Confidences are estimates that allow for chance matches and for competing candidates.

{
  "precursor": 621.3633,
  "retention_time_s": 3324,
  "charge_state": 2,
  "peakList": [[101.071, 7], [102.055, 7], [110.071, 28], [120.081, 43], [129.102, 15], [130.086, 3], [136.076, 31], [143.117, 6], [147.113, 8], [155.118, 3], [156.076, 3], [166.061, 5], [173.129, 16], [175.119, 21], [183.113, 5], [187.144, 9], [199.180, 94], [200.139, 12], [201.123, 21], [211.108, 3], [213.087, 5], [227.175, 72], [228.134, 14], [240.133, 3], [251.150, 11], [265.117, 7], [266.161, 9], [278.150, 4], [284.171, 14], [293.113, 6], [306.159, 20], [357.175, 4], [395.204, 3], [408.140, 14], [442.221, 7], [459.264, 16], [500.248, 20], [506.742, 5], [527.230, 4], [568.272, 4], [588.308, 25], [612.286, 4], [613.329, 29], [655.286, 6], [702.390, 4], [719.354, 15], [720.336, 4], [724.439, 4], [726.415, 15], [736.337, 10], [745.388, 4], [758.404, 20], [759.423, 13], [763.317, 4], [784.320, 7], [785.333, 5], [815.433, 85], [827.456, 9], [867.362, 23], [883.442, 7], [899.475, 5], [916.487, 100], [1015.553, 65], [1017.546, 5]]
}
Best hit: LIVTGGIEGQVR (confident, 99%)
Mods: none; Calculated monoisotopic mass: 1240.7139 Da; Error: -1.5 ppm; Backbone bonds with an ion: 7 of 11; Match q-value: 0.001; Precursor neutral mass: 1240.712 Da
Assignments: 175.119: y1, 459.264: y4, 588.308: y5, 758.404: y7, 815.433: y8, 916.487: y9, 1015.553: y10, 227.175: b2, 199.180: a2, 173.129: int. VT-CO, 183.113: int. VT-H2O, 200.139: int. QV-CO, 201.123: int. VT, 228.134: int. QV, 357.175: int. GGIE, 101.071: imm(Q), 102.055: imm(E)

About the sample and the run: The sample was prepared from Drosophila melanogaster. Sample details: strain: w1118; material: sperm from seminal vesicles; time: 7 days old; medium: cornmeal medium. The enzyme used for digestion was trypsin. The peptides were measured on Q Exactive.